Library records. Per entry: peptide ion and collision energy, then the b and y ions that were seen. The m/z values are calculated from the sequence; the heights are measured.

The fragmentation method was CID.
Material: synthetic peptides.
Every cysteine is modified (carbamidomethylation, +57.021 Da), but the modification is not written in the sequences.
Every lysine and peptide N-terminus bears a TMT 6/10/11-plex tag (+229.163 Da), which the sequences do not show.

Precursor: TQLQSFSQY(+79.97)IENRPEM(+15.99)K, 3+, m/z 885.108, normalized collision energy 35
331.218 0.12 b1
375.207 0.03 y4 2+
376.276 0.28 y1
453.257 0.06 y5 2+
459.276 0.63 b2
510.279 0.53 y6 2+
523.311 0.15 y2
572.361 0.33 b3
574.800 0.08 y7 2+
631.342 0.10 y8 2+
652.354 0.05 y3
700.419 0.43 b4
749.406 0.43 y4
752.857 0.13 y9 2+
787.451 0.20 b5
816.886 0.14 y10 2+
860.402 0.33 y11 2+
905.508 0.05 y5
933.937 0.08 y12 2+
934.520 0.50 b6
952.959 1.00 b13 2+
977.453 0.28 y13 2+
1001.485 0.27 b14 2+
1019.551 0.03 y6
1021.552 0.08 b7
1066.007 0.65 b15 2+
1139.524 0.13 b16 2+
1148.593 0.17 y7
1149.610 0.19 b8
1162.053 0.03 y16 2+
1392.640 0.09 b9
1505.724 0.06 b10
1634.766 0.15 b11
1748.809 0.02 b12

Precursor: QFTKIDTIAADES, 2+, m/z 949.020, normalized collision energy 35
358.229 0.03 b1
505.297 0.02 b2
596.361 0.72 b6 2+
605.278 0.01 y6
606.345 0.02 b3
646.884 0.21 b7 2+
696.875 0.05 y11 2+
703.426 0.34 b8 2+
706.325 0.02 y7
738.945 0.45 b9 2+
774.464 0.27 b10 2+
831.977 1.00 b11 2+
896.498 0.53 b12 2+
963.603 0.03 b4
1076.687 0.03 b5
1191.714 0.08 b6
1291.694 0.01 y10
1292.761 0.03 b7
1392.742 0.01 y11
1405.846 0.02 b8
1539.810 0.02 y12

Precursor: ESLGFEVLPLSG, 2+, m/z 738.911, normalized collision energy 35
373.208 0.40 y4
446.245 0.01 b2
486.292 0.13 y5
559.329 0.01 b3
585.361 0.02 y6
616.350 0.01 b4
714.403 0.04 y7
763.419 0.03 b5
892.461 0.04 b6
991.530 0.19 b7
1104.614 1.00 b8

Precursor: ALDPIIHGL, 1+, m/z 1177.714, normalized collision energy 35
414.291 0.04 b2
439.266 0.03 y4
529.318 1.00 b3
626.371 0.06 b4
649.403 0.54 y6
739.455 0.47 b5
764.430 0.05 y7
852.539 0.85 b6
877.514 0.05 y8
989.598 0.66 b7
1046.620 0.26 b8

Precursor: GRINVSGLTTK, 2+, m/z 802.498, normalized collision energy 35
287.192 0.04 b1
376.276 1.00 y1
428.764 0.04 b6 2+
443.293 0.43 b2
457.274 0.04 b7 2+
477.323 0.68 y2
513.817 0.07 b8 2+
556.377 0.14 b3
564.340 0.07 b9 2+
578.371 0.75 y3
614.864 0.21 b10 2+
659.406 0.21 y10 2+
670.420 0.43 b4
691.455 0.25 y4
748.477 0.61 y5
835.509 0.93 y6
856.520 0.18 b6
913.542 0.18 b7
934.577 0.43 y7
1026.626 0.46 b8
1048.620 0.54 y8
1127.673 0.32 b9
1161.704 0.68 y9
1228.721 0.46 b10